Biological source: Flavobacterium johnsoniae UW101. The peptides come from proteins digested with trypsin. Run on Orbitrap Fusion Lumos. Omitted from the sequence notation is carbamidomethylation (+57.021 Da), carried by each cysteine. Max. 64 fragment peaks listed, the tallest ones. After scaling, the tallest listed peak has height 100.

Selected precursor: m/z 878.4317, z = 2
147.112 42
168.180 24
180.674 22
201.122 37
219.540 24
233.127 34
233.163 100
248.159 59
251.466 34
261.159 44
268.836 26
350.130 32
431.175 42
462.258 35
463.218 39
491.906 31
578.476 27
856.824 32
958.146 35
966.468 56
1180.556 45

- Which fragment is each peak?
  y(1) +K	147.112
y(2) +T	248.159
y(4) +VD	462.258
y(8)	966.468
y(10) +DV	1180.556
b(2) +IF	261.159
b(4) +SD	463.218
a(2)	233.163
int(FSD)	350.130
int(SDID)	431.175

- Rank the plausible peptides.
  IFSDIDVFDIEVDTK
Match confidence: 0.99
Also possible: n/a